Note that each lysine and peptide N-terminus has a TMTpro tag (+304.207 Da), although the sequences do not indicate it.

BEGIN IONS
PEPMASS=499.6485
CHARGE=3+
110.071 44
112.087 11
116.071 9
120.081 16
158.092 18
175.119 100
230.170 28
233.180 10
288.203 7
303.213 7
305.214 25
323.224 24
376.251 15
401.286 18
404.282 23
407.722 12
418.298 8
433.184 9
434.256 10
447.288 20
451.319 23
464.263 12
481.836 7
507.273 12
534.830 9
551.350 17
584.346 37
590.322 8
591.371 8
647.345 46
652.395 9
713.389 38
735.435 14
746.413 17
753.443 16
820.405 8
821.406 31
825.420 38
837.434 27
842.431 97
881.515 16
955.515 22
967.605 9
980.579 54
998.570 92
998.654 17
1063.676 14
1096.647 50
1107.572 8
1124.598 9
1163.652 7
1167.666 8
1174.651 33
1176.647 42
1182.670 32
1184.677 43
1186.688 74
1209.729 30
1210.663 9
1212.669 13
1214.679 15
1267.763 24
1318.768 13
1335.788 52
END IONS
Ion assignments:
- y1, 175.12
- b4, 1096.65
- b5, 1209.73
- cleaved tag, 305.21
- y1-NH3, 158.09
- y3, 401.29
- y6, 1063.68
- imm(R-NH3), 112.09
- b1, 434.26
- b3, 967.61
- y2, 288.20
Hits:
1) EKTEIIR	weak, 55%
2) EKTELLR	very weak, 30%
3) EKTEILR	very weak, 10%
Leucine and isoleucine cannot be told apart here.
Observed mass: 1495.924 Da

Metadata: Origin (species): Mus musculus. Sample conditions: strain: C57BL/6J; genotype: wild type; mixed in run: ages 6, 15, 24 and 30 months. Protease: trypsin. Source instrument: Orbitrap Fusion Lumos.